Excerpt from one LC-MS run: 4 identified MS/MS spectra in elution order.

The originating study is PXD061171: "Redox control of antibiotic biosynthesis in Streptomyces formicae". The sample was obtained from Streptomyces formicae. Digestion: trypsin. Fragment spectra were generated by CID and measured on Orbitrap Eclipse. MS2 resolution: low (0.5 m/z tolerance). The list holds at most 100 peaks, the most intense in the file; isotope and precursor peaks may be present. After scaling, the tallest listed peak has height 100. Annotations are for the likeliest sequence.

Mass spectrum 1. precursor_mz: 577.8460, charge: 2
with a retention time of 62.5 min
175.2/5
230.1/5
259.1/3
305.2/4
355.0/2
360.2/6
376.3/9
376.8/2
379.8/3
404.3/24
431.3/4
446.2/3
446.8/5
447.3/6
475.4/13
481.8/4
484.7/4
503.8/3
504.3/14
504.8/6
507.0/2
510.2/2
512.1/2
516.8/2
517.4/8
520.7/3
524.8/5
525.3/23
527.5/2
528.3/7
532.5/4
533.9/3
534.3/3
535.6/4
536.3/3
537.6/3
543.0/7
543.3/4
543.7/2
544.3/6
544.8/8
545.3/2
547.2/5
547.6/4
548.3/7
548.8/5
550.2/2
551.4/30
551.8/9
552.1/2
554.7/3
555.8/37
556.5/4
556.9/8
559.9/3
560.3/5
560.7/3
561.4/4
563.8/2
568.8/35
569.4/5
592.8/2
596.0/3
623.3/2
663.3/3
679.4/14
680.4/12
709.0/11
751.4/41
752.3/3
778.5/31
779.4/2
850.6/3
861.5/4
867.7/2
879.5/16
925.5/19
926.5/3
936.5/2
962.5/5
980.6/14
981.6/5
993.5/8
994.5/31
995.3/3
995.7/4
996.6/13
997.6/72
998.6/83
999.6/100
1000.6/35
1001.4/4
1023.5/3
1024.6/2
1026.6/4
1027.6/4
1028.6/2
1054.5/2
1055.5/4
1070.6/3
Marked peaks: y1 at 175.2 | y2-NH3 at 259.1 | y3-NH3 at 360.2 | a1 at 376.3 | b1 at 404.3 | a2 at 447.3 | b2 at 475.4 | a3 at 504.3 | parent-H2O++ at 568.8 | y5 at 623.3 | y6-NH3 at 663.3 | b4 at 679.4 | y6 at 680.4 | y7 at 751.4 | y7 13C at 752.3 | b5 at 778.5 | b5 13C at 779.4 | b6-H2O at 861.5 | b6 at 879.5 | b7 at 980.6 | b7 13C at 981.6
Call: [+304.2071]-VAGFVTTR - 0.99
Molecular formula: C46[13C]7H88N12[15N]2O14
Explained intensity: 27%
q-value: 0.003
Order not shown by the fragments: none

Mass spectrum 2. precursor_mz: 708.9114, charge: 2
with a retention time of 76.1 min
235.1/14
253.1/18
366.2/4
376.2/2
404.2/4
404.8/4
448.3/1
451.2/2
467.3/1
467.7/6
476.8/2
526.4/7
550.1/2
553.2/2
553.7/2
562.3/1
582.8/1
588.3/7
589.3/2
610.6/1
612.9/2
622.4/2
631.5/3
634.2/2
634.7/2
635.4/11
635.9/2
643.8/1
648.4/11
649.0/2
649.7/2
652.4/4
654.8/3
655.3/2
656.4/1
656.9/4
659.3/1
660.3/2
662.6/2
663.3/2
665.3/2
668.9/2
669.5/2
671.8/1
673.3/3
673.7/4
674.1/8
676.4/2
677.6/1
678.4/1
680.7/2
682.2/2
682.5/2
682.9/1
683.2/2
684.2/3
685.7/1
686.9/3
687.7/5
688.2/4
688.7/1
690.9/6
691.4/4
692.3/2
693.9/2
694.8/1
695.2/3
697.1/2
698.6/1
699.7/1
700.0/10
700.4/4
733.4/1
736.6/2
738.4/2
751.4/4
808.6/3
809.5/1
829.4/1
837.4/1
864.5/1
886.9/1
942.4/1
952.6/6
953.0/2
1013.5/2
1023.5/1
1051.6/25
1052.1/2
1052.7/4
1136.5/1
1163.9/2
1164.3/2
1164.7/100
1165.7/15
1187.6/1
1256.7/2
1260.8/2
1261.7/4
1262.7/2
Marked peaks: y2-H2O at 235.1 | y2 at 253.1 | y3 at 366.2 | b1 at 404.2 | b3 at 588.3 | b3 13C at 589.3 | y7-H2O at 648.4 | parent-H2O++ at 700.0 | b4 at 751.4 | b5 at 808.6 | b5 13C at 809.5 | b7 at 952.6 | b8 at 1051.6 | b9 at 1164.7 | b9 13C at 1165.7 | b10 at 1261.7 | b10 13C at 1262.7
Call: [+304.2071]-VALYGSGVLPH - 0.99
Molecular formula: C60[13C]7H106N14[15N]2O17
Explained intensity: 54%
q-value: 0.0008
Order not shown by the fragments: A2-L3, S6-G7

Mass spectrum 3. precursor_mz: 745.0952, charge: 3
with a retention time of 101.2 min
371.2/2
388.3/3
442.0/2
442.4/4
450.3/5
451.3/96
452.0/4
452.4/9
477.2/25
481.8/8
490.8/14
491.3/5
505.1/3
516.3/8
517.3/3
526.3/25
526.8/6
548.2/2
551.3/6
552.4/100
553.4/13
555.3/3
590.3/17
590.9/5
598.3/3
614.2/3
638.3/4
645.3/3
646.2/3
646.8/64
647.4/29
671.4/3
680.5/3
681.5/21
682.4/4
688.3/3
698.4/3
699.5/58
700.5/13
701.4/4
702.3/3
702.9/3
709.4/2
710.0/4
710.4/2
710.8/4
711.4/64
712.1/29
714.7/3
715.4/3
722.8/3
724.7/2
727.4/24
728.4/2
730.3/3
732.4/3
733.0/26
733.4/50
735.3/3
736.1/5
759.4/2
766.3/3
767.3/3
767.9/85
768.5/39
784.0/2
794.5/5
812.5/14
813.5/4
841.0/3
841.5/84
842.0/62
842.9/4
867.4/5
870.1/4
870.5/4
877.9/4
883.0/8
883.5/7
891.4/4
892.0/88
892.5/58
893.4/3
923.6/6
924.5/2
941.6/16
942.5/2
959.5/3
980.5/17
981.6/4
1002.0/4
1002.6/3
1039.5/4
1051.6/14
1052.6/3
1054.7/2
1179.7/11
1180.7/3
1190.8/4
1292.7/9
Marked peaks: y1 at 451.3 | b6++ at 490.8 | b7++ at 526.3 | y2 at 552.4 | y2 13C at 553.4 | b8++ at 590.3 | b9++ at 646.8 | y3-H2O at 681.5 | y3 at 699.5 | y3 13C at 700.5 | b10++ at 711.4 | b4 at 766.3 | b11++ at 767.9 | y4-H2O at 794.5 | y4 at 812.5 | y4 13C at 813.5 | b12++ at 841.5 | b5 at 867.4 | b13++ or y13++ at 892.0 | y5-H2O at 923.6 | y5-H2O 13C at 924.5 | y5 at 941.6 | y5 13C at 942.5 | b6 at 980.5 | b6 13C at 981.6 | b7 at 1051.6 | b7 13C at 1052.6 | y6 at 1054.7 | b8 at 1179.7 | b8 13C at 1180.7 | b9 at 1292.7
Call: [+304.2071]-FADQTLAQIELFTK[+304.2071] - 0.99
Molecular formula: C91[13C]14H167N19[15N]4O29
Explained intensity: 60%
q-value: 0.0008
Order not shown by the fragments: F1-Q4

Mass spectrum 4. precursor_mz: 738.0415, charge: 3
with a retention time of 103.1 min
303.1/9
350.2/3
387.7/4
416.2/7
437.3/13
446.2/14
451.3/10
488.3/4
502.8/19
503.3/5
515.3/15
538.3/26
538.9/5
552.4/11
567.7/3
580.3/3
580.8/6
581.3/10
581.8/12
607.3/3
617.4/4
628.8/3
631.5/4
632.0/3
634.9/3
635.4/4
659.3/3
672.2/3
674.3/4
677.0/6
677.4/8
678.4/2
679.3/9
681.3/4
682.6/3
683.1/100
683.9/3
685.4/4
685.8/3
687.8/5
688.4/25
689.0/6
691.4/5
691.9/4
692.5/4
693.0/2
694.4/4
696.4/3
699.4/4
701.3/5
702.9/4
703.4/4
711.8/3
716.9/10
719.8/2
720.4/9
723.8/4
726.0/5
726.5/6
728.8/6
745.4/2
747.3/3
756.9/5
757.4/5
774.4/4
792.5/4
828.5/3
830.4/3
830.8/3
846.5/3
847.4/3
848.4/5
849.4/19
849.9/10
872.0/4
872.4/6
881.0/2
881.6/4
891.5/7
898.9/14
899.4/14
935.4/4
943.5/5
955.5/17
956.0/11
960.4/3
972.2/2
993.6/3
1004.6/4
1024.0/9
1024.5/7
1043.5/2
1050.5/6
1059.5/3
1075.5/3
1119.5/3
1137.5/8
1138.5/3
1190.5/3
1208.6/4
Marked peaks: y2 at 303.1 | y3 at 416.2 | b6++ at 446.2 | b7++ at 502.8 | y4 at 515.3 | b8++ at 538.3 | b9++ at 581.8 | b11++ at 683.1 | b4 at 691.4 | y6 at 701.3 | b5 at 792.5 | y7 at 848.4 | b14++ at 849.4 | b6 at 891.5 | b15++ at 898.9 | y8 at 935.4 | b16++ at 955.5 | b7 at 1004.6 | b17++ at 1024.0 | y9 at 1050.5 | y10 at 1137.5 | y10 13C at 1138.5 | y11 at 1208.6
Call: [+304.2071]-DAAETVLASDSFDAVLHF - 0.99
Molecular formula: C93[13C]7H151N21[15N]2O33
Explained intensity: 46%
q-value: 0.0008
Order not shown by the fragments: D1-E4, D13-A14